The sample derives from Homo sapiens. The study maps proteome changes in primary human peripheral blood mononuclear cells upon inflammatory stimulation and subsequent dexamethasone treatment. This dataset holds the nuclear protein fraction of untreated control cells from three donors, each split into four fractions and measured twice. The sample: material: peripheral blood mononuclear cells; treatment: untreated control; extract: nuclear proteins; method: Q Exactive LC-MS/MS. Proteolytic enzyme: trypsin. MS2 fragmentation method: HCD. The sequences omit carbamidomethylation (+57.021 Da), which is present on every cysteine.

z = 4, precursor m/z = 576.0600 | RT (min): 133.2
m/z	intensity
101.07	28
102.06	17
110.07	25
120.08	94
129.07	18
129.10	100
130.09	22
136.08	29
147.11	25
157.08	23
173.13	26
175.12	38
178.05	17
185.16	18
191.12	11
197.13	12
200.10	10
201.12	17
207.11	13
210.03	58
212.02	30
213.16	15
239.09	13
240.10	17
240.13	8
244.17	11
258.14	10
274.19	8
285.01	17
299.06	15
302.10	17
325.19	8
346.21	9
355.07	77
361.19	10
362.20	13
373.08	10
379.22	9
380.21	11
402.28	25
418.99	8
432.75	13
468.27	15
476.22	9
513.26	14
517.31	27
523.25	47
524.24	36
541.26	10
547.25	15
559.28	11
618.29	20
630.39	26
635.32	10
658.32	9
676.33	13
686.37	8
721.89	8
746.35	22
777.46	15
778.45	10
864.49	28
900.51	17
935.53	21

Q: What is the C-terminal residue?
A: K = lysine.

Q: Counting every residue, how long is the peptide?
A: 21 amino acid residues.

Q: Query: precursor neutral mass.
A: (m/z − 1.00728) × 4 = 2300.211 Da.

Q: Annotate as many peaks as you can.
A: 101.07 is imm Q | 102.06 is imm E | 129.10 is y1-H2O | 130.09 is y1-NH3 | 147.11 is y1 | 258.14 is y2-NH3 | 346.21 is y3 | 476.22 is b4 | 523.25 is b10²⁺ | 547.25 is b5 | 618.29 is b6 | 686.37 is y12²⁺ | 721.89 is y13²⁺ | 746.35 is b7 | 900.51 is y8

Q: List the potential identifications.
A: {"KAM[Oxidation]EAAQLADDLKAQLELAQK": "99%"}

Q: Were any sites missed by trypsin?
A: 2, on the C-terminal side of K1 and K13.

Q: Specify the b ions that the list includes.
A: b4, b5, b6, b7 and b10.